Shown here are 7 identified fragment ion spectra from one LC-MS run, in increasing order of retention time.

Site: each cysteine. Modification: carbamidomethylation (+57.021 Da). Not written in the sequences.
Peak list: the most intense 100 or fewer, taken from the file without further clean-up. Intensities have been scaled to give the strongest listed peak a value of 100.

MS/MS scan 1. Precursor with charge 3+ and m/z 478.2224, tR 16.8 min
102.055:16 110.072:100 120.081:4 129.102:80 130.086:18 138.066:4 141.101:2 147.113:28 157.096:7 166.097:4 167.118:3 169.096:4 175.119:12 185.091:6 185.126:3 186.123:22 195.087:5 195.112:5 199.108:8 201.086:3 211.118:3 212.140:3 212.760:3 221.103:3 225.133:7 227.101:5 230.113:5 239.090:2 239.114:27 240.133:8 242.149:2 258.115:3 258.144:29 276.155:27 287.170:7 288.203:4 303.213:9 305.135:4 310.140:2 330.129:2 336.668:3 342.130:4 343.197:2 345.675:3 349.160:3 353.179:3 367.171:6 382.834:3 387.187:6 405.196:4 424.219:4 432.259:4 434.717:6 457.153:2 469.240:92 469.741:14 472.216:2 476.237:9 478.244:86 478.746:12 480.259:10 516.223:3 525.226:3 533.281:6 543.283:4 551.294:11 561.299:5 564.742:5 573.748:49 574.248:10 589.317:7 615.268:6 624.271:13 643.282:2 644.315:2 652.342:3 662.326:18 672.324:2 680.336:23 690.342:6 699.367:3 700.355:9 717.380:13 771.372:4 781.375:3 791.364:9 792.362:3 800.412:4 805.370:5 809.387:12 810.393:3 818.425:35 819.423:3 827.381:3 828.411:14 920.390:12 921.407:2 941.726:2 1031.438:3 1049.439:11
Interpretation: GKTPEDDEEEKR (99%)
Molecular formula: C57H93N17O26
Monoisotopic mass: 1431.6478 Da
Precursor error: -1.7 ppm
Organism: Mus musculus
Observed mass: 1431.645 Da
Peak labels: y1 = 175.119, y2 = 303.213, y3 = 432.259, y4 = 561.299, y5 = 690.342, y5++ = 345.675, y6 = 805.370, y7 = 920.390, y8 = 1049.439, y8++ = 525.226, y9++ = 573.748, y9+++ = 382.834, y10++ = 624.271, b2 = 186.123, b3 = 287.170, y4-H2O = 543.283, y5-H2O = 672.324, y5-H2O++ = 336.668, y8-H2O = 1031.438, y8-H2O++ = 516.223, y9-H2O++ = 564.742, y10-H2O++ = 615.268, b2-NH3 = 169.096, precursor-H2O+++ = 472.216, PED internal = 342.130, EEK internal = 387.187, PEDD internal = 457.153, Imm-E = 102.055, y9++ iso1 = 574.248
Likely also present: HTQLAEEK/2 at m/z 478.24, with y1 = 147.113, b2 = 239.114, y2 = 276.155, b3 = 367.171, y3 = 405.196, y4 = 476.237, b4 = 480.259, b5 = 551.294, y5 = 589.317, b6 = 680.336, y6 = 717.380, y7 = 818.425

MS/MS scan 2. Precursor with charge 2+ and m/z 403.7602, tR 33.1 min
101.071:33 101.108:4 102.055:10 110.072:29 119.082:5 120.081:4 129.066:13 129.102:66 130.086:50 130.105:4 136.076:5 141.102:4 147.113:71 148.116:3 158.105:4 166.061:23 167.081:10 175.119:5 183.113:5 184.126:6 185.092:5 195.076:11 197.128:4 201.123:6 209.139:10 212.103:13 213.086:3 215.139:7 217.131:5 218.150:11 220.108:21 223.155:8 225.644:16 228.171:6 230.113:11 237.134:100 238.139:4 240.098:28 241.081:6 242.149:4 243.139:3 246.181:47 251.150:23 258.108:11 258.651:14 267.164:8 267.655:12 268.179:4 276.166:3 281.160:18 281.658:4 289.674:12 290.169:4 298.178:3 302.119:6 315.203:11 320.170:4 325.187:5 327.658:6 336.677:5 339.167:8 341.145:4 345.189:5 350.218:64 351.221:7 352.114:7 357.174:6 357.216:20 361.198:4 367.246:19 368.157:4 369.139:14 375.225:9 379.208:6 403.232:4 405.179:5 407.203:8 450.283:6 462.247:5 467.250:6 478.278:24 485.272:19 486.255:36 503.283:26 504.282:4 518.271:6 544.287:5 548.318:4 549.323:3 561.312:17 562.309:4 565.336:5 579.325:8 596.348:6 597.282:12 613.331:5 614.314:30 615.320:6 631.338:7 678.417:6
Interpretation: KLIYAAK (90%)
Molecular formula: C39H67N9O9
Monoisotopic mass: 805.5062 Da
Precursor error: -0.4 ppm
Organism: Mus musculus
Observed mass: 805.506 Da
Peak labels: y1 = 147.113, y2 = 218.150, y5 = 565.336, y6 = 678.417, y1-H2O = 129.102, y1-NH3 = 130.086, y2-NH3 = 201.123, y5-NH3 = 548.318, a1 = 101.108, Imm-Y = 136.076, y1-H2O iso1 = 130.105, y1 iso1 = 148.116

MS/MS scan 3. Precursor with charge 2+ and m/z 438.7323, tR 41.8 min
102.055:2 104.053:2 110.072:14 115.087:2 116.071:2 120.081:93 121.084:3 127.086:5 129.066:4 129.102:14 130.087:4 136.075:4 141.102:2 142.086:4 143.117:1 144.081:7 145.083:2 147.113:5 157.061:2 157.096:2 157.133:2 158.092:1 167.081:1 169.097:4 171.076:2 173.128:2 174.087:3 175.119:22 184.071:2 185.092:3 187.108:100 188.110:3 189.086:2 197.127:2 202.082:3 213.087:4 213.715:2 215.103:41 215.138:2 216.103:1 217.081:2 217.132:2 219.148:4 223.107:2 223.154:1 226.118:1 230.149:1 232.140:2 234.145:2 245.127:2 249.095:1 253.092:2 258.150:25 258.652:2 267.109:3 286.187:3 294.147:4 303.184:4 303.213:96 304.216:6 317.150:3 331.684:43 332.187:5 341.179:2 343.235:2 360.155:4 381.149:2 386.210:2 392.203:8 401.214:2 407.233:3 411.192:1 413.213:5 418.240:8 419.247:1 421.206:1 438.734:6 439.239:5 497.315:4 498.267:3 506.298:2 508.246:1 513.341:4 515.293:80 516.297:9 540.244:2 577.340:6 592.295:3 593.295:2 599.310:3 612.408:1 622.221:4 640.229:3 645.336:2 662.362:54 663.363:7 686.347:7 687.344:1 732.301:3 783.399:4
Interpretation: DVFPDKR (99%)
Molecular formula: C39H61N11O12
Monoisotopic mass: 875.4501 Da
Precursor error: -0.1 ppm
Organism: Mus musculus
Observed mass: 875.450 Da
Peak labels: y1 = 175.119, y2 = 303.213, y3 = 418.240, y4 = 515.293, y4++ = 258.150, y5 = 662.362, y5++ = 331.684, b2 = 215.103, y1-NH3 = 158.092, y2-NH3 = 286.187, y3-NH3 = 401.214, y4-NH3 = 498.267, y5-NH3 = 645.336, a2 = 187.108, precursor++ = 438.734, PD-CO internal = 185.092, PD internal = 213.087, FP-CO internal = 217.132, FP internal = 245.127, FPD internal = 360.155, Imm-F = 120.081, Imm-F iso1 = 121.084, a2 iso1 = 188.110, y4++ iso1 = 258.652, y2 iso1 = 304.216, y5++ iso1 = 332.187, y3 iso1 = 419.247, precursor++ iso1 = 439.239, y4 iso1 = 516.297, y5 iso1 = 663.363

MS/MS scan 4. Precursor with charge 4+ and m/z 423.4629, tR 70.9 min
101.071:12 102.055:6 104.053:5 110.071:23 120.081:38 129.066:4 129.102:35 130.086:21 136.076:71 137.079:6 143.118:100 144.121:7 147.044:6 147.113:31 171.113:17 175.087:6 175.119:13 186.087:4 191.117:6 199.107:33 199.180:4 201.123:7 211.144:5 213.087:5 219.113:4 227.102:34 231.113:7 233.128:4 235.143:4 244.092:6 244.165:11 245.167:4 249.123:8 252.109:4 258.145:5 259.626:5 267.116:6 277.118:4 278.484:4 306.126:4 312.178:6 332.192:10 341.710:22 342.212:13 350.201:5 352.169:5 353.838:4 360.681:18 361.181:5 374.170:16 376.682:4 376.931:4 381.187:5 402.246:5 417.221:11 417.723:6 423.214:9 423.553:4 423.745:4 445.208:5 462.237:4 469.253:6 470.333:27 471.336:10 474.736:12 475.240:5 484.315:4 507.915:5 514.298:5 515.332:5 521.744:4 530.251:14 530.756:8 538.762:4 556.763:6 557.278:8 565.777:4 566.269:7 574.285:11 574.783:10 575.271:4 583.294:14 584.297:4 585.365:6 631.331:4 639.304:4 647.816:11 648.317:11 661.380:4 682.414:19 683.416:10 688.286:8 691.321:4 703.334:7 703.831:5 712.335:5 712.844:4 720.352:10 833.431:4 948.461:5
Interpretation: GLPEFAQDLHNHGQK (99%)
Molecular formula: C74H111N23O23
Monoisotopic mass: 1689.8223 Da
Precursor error: +0.1 ppm
Organism: Mus musculus
Observed mass: 1689.822 Da
Peak labels: y1 = 147.113, y3 = 332.192, y4 = 469.253, y5 = 583.294, y6 = 720.352, y6++ = 360.681, y7 = 833.431, y7++ = 417.221, y7+++ = 278.484, y8 = 948.461, y8++ = 474.736, y9++ = 538.762, y10++ = 574.285, y11++ = 647.816, y12++ = 712.335, b2 = 171.113, y1-H2O = 129.102, y1-NH3 = 130.086, y2-NH3 = 258.145, y5-NH3 = 566.269, y6-NH3++ = 352.169, y9-NH3++ = 530.251, y11-NH3++ = 639.304, a2 = 143.118, GQ internal = 186.087, FA-CO internal = 191.117, PE-CO internal = 199.107, LP internal = 211.144, FA internal = 219.113, PE internal = 227.102, QD internal = 244.092, EF-CO internal = 249.123, HN internal = 252.109, EF internal = 277.118, PEF internal = 374.170, PEFA internal = 445.208, Imm-Q = 101.071, Imm-E = 102.055, Imm-H = 110.071, Imm-F = 120.081, a2 iso1 = 144.121, y6++ iso1 = 361.181, y7++ iso1 = 417.723, y8++ iso1 = 475.240, y9-NH3++ iso1 = 530.756, y10++ iso1 = 574.783, y5 iso1 = 584.297, y11++ iso1 = 648.317

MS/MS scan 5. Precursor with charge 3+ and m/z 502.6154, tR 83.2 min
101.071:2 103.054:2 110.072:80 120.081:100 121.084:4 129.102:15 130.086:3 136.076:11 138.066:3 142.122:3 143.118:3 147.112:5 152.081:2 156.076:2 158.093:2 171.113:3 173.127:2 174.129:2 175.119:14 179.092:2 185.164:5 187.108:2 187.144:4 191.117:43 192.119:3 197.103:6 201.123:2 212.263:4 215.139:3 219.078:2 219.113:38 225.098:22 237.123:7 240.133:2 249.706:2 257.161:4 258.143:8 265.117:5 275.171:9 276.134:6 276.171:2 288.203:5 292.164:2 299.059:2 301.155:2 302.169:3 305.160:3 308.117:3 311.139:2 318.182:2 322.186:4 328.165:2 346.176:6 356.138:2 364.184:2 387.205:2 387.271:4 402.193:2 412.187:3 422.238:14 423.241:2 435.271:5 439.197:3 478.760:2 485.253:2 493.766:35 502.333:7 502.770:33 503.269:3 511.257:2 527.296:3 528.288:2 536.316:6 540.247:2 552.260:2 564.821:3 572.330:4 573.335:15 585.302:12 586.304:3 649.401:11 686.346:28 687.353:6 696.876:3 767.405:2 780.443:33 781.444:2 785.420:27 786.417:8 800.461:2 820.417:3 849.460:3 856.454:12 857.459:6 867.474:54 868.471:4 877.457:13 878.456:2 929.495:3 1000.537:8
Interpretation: ITYKAENLGEVLR (90%)
Molecular formula: C67H112N18O21
Monoisotopic mass: 1504.8249 Da
Precursor error: -0.4 ppm
Organism: Mus musculus
Observed mass: 1504.824 Da
Peak labels: y1 = 175.119, y2 = 288.203, y3 = 387.271, y5 = 573.335, y7 = 800.461, y8 = 929.495, y9 = 1000.537, y10++ = 564.821, y12++ = 696.876, b2 = 215.139, b7 = 820.417, y1-NH3 = 158.093, a2 = 187.144, Imm-Y = 136.076
Likely also present: HSMLTIFR/2 at m/z 502.77, with b2 = 225.098, y2 = 322.186, b3 = 356.138, y3 = 435.271, y4 = 536.316, y5 = 649.401, y6 = 780.443, y7 = 867.474

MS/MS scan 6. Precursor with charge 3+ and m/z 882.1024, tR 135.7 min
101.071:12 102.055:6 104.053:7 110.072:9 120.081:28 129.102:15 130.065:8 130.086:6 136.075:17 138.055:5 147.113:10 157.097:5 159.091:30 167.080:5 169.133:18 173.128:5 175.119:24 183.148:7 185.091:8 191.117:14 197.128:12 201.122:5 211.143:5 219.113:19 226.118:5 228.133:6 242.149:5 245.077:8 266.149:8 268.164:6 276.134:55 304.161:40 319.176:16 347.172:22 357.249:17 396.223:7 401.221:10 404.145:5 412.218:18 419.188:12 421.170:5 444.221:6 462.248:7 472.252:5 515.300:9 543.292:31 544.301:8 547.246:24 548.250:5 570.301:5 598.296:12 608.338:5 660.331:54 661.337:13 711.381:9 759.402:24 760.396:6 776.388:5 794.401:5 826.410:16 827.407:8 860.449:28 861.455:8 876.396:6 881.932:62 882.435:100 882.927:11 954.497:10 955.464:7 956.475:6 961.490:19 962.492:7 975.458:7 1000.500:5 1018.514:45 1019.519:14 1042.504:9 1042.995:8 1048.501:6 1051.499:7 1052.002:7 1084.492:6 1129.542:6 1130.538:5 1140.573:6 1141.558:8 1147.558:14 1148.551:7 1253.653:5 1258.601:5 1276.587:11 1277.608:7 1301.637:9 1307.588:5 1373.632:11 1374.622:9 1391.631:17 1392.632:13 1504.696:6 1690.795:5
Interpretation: AFGAPVPSVQWLDEEGTTVLQDER (99%)
Molecular formula: C117H178N30O40
Monoisotopic mass: 2643.2817 Da
Precursor error: +1.4 ppm
Observed mass: 2643.285 Da
Peak labels: y1 = 175.119, y2 = 304.161, y3 = 419.188, y4 = 547.246, y5 = 660.331, y6 = 759.402, y7 = 860.449, y8 = 961.490, y9 = 1018.514, y10 = 1147.558, y11 = 1276.587, y12 = 1391.631, y13 = 1504.696, y14 = 1690.795, y18++ = 1051.499, b2 = 219.113, b3 = 276.134, b4 = 347.172, b5 = 444.221, b6 = 543.292, b10 = 954.497, b11 = 1140.573, b12 = 1253.653, y8-H2O++ = 472.252, y9-H2O = 1000.500, y10-H2O = 1129.542, y11-H2O = 1258.601, y12-H2O = 1373.632, y18-H2O++ = 1042.504, a2 = 191.117, a4 = 319.176, a6 = 515.300, PS-CO internal = 157.097, PS-H2O internal = 167.080, PV-CO internal = 169.133, TV-CO internal = 173.128, PS internal = 185.091, PV internal = 197.128, TV internal = 201.122, GAP internal = 226.118, VQ internal = 228.133, LQ internal = 242.149, DE internal = 245.077, APV internal = 268.164, PSVQ internal = 412.218, PSVQW internal = 598.296, PVPSVQ internal = 608.338, PSVQWL internal = 711.381, Imm-Q = 101.071, Imm-E = 102.055, Imm-F = 120.081, Imm-W = 159.091, y4 iso1 = 548.250, y5 iso1 = 661.337, y7 iso1 = 861.455, y8 iso1 = 962.492, y9 iso1 = 1019.519, y18++ iso1 = 1052.002, y10-H2O iso1 = 1130.538, y12 iso1 = 1392.632

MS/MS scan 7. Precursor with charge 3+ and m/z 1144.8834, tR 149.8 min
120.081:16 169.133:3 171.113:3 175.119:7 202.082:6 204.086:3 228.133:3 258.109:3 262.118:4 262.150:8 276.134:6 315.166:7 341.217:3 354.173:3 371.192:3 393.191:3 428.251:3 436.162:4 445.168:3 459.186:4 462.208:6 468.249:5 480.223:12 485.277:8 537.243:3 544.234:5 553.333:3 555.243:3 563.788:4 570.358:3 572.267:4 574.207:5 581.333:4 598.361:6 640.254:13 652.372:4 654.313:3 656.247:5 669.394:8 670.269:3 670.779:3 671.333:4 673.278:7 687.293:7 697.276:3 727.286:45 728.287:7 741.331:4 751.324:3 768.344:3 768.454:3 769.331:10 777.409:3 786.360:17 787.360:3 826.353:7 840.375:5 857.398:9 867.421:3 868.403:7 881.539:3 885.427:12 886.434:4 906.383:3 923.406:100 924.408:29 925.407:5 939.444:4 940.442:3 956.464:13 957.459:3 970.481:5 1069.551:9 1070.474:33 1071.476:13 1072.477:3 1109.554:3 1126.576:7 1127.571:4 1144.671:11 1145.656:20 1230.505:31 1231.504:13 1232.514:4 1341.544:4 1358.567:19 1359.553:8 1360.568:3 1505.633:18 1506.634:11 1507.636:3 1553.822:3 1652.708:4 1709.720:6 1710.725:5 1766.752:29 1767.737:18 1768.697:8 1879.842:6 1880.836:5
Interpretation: VDSNQELVALGLSNLIGGFFQCFPVSCSMSR (99%)
Molecular formula: C149H234N40O47S3
Monoisotopic mass: 3431.6312 Da
Precursor error: -0.8 ppm
Organism: Mus musculus
Observed mass: 3431.628 Da
Peak labels: y1 = 175.119, y2 = 262.150, y3 = 393.191, y4 = 480.223, y5 = 640.254, y6 = 727.286, y7 = 826.353, y8 = 923.406, y8++ = 462.208, y9 = 1070.474, y10 = 1230.505, y11 = 1358.567, y12 = 1505.633, y13 = 1652.708, y14 = 1709.720, y15 = 1766.752, y16 = 1879.842, b5 = 544.234, b6 = 673.278, b7 = 786.360, b8 = 885.427, b9 = 956.464, b10 = 1069.551, b11 = 1126.576, b15 = 1553.822, y8-NH3 = 906.383, y11-NH3 = 1341.544, y11-H2O++ = 670.779, b6-NH3 = 656.247, b7-H2O = 768.344, b7-NH3 = 769.331, b8-H2O = 867.421, b8-NH3 = 868.403, b9-NH3 = 939.444, b11-NH3 = 1109.554, VA internal = 171.113, SN internal = 202.082, NL internal = 228.133, QE internal = 258.109, GGF internal = 262.118, FQ internal = 276.134, LSN internal = 315.166, NLI internal = 341.217, QEL internal = 371.192, LSNL internal = 428.251, FQC internal = 436.162, DSNQ internal = 445.168, SNQE internal = 459.186, Imm-F = 120.081, y6 iso1 = 728.287, b7 iso1 = 787.360, b8 iso1 = 886.434, y8 iso1 = 924.408, y8 iso2 = 925.407, b9-NH3 iso1 = 940.442, b9 iso1 = 957.459, y9 iso1 = 1071.476, y9 iso2 = 1072.477, b11 iso1 = 1127.571, y10 iso1 = 1231.504, y10 iso2 = 1232.514, y12 iso1 = 1506.634, y12 iso2 = 1507.636, y14 iso1 = 1710.725, y16 iso1 = 1880.836

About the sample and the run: Biological source: Mus musculus. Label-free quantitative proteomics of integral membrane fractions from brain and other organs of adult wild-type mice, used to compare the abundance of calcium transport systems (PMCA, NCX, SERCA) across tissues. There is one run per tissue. For digestion, trypsin was used.